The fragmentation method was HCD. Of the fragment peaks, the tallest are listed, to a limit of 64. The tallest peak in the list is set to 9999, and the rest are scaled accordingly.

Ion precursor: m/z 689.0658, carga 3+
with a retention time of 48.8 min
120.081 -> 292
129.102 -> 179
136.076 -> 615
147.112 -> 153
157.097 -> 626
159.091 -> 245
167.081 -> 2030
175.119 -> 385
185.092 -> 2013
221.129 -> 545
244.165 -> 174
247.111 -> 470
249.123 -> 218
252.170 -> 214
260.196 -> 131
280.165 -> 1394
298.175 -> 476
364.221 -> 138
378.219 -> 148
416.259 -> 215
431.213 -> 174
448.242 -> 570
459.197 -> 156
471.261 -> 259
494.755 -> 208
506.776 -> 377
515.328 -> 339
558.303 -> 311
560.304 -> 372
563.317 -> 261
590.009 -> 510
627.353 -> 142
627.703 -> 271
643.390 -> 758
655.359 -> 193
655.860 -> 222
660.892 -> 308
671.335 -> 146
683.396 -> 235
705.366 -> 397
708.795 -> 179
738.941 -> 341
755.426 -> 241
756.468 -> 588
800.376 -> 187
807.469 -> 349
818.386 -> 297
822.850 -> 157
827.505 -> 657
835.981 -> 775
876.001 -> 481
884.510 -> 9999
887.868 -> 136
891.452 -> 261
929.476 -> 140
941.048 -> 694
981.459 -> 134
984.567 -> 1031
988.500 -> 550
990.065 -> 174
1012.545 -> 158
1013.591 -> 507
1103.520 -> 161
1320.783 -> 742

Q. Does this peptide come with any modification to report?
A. No, none.

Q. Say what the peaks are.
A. 175.119 = y1 +R | 416.259 = y3 +QL | 515.328 = y4 +V | 643.390 = y5 +Q | 756.468 = y6 +I | 827.505 = y7 +A | 1013.591 = y8 +W | 1320.783 = y11 +PPI | 660.892 = y11^2+ | 738.941 = y12^2+ +R | 807.469 = y13^2+ +H | 835.981 = y14^2+ +G | 884.510 = y15^2+ +P | 590.009 = y15^3+ | 941.048 = y16^2+ +L | 627.703 = y16^3+ | 984.567 = y17^2+ +S | 185.092 = b2 +PS | 298.175 = b3 +L | 655.359 = b12^2+ | 876.001 = y15-NH3^2+ | 167.081 = b2-H2O | 280.165 = b3-H2O | 157.097 = a2 | 683.396 = parent-NH3^3+ | 448.242 = int. PGHR | 159.091 = Imm-W | 655.860 = b12^2+ M+1

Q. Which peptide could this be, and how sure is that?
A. PSLPGHRPPIWAIQVQLR (prob. 99%)